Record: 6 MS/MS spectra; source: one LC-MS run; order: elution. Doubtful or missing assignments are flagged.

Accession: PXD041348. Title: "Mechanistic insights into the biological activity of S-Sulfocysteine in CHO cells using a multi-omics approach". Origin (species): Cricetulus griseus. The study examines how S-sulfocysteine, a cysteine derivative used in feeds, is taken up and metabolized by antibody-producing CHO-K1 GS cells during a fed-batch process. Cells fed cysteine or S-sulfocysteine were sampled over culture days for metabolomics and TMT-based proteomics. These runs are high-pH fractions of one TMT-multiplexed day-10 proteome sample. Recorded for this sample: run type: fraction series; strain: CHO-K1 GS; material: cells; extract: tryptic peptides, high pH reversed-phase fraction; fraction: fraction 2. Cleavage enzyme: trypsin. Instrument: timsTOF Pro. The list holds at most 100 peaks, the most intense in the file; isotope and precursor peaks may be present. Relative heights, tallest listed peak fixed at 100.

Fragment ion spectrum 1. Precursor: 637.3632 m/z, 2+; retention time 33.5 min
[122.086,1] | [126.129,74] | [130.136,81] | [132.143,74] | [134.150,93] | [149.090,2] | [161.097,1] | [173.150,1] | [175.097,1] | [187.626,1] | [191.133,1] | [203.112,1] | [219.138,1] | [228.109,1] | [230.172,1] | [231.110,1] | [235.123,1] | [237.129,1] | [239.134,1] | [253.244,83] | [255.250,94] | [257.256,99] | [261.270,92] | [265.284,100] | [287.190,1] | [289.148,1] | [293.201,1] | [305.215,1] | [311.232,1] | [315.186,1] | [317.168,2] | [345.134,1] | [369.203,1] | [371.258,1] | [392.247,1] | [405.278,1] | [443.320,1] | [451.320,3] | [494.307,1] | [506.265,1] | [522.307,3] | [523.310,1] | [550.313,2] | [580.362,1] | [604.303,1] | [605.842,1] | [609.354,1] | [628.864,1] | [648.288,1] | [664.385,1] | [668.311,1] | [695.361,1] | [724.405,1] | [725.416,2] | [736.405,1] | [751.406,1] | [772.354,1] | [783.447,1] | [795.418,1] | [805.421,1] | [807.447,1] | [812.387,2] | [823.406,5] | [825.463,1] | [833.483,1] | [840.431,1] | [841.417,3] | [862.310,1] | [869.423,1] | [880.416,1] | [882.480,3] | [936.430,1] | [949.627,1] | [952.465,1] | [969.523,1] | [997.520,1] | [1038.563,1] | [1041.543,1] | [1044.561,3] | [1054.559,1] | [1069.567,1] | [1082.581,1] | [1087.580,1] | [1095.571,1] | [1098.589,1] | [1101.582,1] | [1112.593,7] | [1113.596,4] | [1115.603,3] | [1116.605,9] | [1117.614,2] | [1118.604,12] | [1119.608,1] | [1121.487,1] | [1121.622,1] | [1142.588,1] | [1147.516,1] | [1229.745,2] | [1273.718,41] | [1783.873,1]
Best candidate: [TMTpro]-SGTSGEK[TMTpro]
Match confidence: fairly high
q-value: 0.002 | Measured neutral mass: 1272.712 Da | Order taken from the database: S4-G5
Labelled peaks: 134.150 reporter ion, 130.136 reporter ion, 126.129 reporter ion, 132.143 reporter ion, 1273.718 precursor, 823.406 b6, 451.320 y1, 882.480 y6, 550.313 b3, 795.418 a6, 305.215 tag ion, 580.362 y2, 392.247 b1, 825.463 y5, 724.405 y4, 807.447 y5-H2O

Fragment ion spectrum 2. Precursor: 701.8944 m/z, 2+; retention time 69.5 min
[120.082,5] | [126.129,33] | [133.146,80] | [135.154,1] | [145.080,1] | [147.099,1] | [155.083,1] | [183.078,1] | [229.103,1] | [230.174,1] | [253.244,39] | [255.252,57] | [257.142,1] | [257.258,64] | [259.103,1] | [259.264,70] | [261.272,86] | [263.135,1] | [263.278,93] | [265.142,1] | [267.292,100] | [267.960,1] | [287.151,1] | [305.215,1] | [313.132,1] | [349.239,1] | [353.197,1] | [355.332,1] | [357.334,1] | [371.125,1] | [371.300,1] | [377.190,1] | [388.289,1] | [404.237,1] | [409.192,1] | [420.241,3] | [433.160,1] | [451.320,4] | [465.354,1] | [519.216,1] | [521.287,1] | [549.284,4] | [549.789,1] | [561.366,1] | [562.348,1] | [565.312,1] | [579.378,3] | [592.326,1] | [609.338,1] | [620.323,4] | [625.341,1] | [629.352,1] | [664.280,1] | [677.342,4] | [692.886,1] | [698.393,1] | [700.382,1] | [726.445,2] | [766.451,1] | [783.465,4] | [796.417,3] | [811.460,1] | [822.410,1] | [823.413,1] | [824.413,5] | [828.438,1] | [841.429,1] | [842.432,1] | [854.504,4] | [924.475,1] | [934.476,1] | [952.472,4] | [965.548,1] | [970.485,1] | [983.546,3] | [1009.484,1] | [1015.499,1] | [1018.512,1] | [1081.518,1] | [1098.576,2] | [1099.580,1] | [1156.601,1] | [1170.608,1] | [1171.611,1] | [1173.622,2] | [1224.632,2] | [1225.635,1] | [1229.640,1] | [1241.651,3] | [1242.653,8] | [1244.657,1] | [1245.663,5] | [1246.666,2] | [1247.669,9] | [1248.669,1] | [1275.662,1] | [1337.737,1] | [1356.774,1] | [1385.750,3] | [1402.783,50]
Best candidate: [TMTpro]-DEAGFQK[TMTpro]
Match confidence: fairly high
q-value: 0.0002 | Measured neutral mass: 1401.774 Da | Order taken from the database: none
Labelled peaks: 133.146 reporter ion, 1402.783 precursor, 126.129 reporter ion, 824.413 b5, 120.082 F immonium, 783.465 y4, 677.342 b4, 952.472 b6, 549.284 b2, 854.504 y5, 620.323 b3, 451.320 y1, 579.378 y2, 420.241 b1, 796.417 a5, 983.546 y6, 726.445 y3, 135.154 reporter ion, 521.287 a2, 924.475 a6, 592.326 a3, 562.348 y2-NH3, 305.215 tag ion, 692.886 precursor-H2O++, 561.366 y2-H2O

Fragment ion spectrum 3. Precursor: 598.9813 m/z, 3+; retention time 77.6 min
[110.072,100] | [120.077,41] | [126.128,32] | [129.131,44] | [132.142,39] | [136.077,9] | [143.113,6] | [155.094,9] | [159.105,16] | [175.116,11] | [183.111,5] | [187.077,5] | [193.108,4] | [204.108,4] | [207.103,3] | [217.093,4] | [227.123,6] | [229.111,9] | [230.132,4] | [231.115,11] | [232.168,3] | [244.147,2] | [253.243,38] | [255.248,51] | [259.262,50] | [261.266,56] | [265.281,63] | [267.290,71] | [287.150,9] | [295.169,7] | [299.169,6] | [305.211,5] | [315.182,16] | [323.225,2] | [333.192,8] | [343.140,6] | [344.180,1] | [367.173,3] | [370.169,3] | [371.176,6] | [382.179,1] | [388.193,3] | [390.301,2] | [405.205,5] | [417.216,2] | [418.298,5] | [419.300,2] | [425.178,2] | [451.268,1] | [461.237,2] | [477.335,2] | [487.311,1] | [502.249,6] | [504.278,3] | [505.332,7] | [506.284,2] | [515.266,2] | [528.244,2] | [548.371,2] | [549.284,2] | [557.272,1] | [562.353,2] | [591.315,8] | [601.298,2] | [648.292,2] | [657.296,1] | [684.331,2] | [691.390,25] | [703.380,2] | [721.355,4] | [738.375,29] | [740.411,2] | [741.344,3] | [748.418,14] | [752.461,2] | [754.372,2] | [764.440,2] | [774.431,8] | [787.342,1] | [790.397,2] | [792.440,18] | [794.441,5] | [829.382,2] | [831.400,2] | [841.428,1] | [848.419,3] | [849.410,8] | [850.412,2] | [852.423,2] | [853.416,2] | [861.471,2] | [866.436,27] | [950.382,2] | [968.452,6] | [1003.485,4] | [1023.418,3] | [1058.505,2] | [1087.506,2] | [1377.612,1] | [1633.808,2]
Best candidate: [TMTpro]-ISADTHQFSVTER
Match confidence: high
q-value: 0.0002 | Measured neutral mass: 1793.922 Da | Order taken from the database: A3-D4, T11-E12
Labelled peaks: 110.072 H immonium, 129.131 reporter ion, 132.142 reporter ion, 126.128 reporter ion, 738.375 y6, 866.436 y7, 691.390 b4, 792.440 b5, 175.116 y1, 287.150 y5-H2O++, 591.315 y5, 774.431 b5-H2O, 849.410 y7-NH3, 505.332 b2, 502.249 y8++, 405.205 y3, 418.298 b1, 305.211 tag ion, 721.355 y6-NH3, 1003.485 y8, 504.278 y4, 848.419 y7-H2O, 367.173 internal THQ, 764.440 a5, 419.300 b1 M+1, 1087.506 y9-NH3, 850.412 y7-NH3 M+1, 425.178 internal ADTH, 548.371 a3, 390.301 a1, 477.335 a2, 1377.612 y12, 487.311 b2-H2O

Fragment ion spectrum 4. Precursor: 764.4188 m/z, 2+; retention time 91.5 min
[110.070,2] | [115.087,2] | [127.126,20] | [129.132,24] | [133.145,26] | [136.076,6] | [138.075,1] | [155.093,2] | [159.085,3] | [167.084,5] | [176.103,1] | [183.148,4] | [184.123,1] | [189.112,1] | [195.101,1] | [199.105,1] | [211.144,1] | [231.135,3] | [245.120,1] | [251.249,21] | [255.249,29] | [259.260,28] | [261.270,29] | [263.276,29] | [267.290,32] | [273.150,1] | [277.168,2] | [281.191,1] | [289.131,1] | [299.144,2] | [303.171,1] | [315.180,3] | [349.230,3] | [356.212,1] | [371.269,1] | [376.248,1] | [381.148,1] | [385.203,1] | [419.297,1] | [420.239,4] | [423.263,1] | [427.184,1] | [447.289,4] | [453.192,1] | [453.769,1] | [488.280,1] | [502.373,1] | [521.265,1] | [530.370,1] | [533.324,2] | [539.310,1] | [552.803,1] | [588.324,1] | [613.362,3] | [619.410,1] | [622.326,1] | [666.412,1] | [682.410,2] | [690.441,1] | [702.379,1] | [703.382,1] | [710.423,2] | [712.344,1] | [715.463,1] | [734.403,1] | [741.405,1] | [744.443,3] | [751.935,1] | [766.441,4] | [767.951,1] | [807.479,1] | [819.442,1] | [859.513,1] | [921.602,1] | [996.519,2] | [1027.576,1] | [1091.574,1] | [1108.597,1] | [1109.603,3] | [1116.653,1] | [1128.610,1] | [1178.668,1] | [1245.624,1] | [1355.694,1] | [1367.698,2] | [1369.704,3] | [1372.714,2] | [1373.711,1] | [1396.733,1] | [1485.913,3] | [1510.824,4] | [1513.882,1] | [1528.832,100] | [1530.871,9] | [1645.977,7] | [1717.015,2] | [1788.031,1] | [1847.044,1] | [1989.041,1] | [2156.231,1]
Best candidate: [TMTpro]-DLPIYTTSASR
Match confidence: low
Measured neutral mass: 1526.823 Da
Labelled peaks: 133.145 reporter ion, 129.132 reporter ion, 127.126 reporter ion, 136.076 Y immonium, 420.239 b1, 315.180 y3-H2O, 533.324 b2, 1091.574 y10-NH3, 245.120 y2-NH3, 1108.597 y10, 622.326 y6, 521.265 y5

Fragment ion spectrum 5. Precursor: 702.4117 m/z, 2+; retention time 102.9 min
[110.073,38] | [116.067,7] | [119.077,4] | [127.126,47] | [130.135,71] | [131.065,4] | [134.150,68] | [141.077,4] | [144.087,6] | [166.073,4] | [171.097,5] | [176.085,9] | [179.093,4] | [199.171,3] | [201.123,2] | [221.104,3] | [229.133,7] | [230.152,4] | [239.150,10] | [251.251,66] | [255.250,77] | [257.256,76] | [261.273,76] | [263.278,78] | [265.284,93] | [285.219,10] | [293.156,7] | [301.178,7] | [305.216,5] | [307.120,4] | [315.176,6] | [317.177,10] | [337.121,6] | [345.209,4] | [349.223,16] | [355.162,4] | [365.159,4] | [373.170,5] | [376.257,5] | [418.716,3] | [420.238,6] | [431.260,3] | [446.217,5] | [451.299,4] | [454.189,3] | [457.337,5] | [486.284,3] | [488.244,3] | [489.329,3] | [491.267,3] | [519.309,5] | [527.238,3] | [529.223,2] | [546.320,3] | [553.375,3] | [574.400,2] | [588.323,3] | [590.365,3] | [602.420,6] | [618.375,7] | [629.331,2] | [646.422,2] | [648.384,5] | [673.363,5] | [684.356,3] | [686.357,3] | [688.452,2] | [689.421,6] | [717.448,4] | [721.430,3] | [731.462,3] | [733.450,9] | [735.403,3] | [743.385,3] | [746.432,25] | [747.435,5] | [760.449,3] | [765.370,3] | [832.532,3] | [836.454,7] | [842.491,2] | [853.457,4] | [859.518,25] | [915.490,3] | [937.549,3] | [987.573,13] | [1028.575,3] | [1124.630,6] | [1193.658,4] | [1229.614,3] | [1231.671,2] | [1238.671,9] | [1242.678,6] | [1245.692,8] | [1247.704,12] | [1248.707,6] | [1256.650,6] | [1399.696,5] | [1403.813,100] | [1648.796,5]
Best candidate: [TMTpro]-ALIEQIEQR
Match confidence: fairly high
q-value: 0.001 | Measured neutral mass: 1402.809 Da | Order taken from the database: I6-R9
Labelled peaks: 1403.813 precursor, 130.135 reporter ion, 134.150 reporter ion, 127.126 reporter ion, 859.518 b5, 602.420 b3, 673.363 y5, 305.216 tag ion, 731.462 b4, 915.490 y7, 1028.575 y8, 842.491 b5-NH3

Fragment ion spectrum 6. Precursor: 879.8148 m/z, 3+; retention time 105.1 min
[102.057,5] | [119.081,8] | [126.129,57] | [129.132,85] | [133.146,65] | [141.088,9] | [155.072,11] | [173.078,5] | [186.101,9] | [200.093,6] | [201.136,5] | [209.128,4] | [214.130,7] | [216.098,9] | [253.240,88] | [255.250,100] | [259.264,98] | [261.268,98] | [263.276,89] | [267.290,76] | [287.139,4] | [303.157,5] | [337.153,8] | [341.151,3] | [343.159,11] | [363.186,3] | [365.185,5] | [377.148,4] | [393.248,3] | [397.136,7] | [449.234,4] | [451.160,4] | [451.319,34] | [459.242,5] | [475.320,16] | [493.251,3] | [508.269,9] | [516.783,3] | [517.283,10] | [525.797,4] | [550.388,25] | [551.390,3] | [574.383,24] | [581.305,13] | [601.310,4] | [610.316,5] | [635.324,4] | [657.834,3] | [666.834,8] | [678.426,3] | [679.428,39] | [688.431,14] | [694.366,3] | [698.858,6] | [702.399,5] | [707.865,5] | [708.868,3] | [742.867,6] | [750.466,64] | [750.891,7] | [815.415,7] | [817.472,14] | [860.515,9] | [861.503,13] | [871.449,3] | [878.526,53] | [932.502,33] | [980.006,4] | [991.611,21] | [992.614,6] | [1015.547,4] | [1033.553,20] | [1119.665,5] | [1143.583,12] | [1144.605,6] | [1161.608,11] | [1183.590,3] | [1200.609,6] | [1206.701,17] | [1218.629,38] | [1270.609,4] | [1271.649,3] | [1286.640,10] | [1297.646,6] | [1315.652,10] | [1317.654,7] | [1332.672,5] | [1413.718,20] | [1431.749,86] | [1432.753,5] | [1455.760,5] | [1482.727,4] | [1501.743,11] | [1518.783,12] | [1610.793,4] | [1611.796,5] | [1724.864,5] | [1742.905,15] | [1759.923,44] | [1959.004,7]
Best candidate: [TMTpro]-AVVNEDTQGNVSQLQAEVK[TMTpro]
Match confidence: high
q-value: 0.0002 | Measured neutral mass: 2636.423 Da | Order taken from the database: A1-V2
Labelled peaks: 1431.749 b11, 129.132 reporter ion, 133.146 reporter ion, 750.466 y4, 126.129 reporter ion, 1759.923 b14, 679.428 y3, 1218.629 b9, 451.319 y1, 932.502 b6, 550.388 y2, 574.383 b3, 991.611 y6, 1033.553 b7, 1413.718 b11-H2O, 1206.701 y8, 475.320 b2, 1742.905 b14-NH3, 688.431 b4, 817.472 b5, 861.503 y5-NH3, 1518.783 b12, 1143.583 b8-H2O, 343.159 internal VNE, 1501.743 b12-NH3, 1161.608 b8, 1315.652 b10-NH3, 860.515 y5-H2O, 216.098 internal SQ, 1959.004 b16, 1200.609 b9-H2O, 992.614 y6 M+1, 1119.665 y7, 1332.672 b10, 1432.753 b11 M+1, 1015.547 b7-H2O, 551.390 y2 M+1